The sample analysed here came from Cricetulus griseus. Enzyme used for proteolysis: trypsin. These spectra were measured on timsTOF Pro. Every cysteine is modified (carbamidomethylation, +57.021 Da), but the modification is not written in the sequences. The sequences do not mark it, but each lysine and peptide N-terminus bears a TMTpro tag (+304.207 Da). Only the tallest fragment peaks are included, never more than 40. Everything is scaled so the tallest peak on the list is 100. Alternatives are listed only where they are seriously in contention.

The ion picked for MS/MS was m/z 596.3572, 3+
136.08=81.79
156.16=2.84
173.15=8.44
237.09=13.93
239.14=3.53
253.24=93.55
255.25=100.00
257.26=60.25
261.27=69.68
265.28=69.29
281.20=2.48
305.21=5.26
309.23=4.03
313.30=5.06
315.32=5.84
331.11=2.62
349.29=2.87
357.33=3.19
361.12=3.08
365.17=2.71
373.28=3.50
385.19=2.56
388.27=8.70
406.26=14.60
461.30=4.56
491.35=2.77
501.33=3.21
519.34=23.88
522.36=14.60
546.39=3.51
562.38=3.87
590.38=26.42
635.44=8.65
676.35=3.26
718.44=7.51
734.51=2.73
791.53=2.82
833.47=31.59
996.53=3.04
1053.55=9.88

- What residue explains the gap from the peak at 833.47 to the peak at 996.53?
  Observed difference: 163.06. Matching residue: tyrosine (Y). Residue mass: 163.06.

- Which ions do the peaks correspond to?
  522.36 → y2 +KA
635.44 → y3 +L
734.51 → y4 +V
791.53 → y5 +G
406.26 → b1 +T
519.34 → b2 +I
590.38 → b3 +A
718.44 → b4 +Q
833.47 → b5 +D
996.53 → b6 +Y
1053.55 → b7 +G
501.33 → b2-H2O
491.35 → a2
136.08 → Y immonium
305.21 → cleaved tag

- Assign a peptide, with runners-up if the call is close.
  TIAQDYGVLKA
Probability correct: 99%

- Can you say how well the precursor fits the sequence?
  That is an error of +0.7 ppm, since the calculated m/z is 596.3568.

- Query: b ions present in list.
  b1, b2, b3, b4, b5, b6 and b7.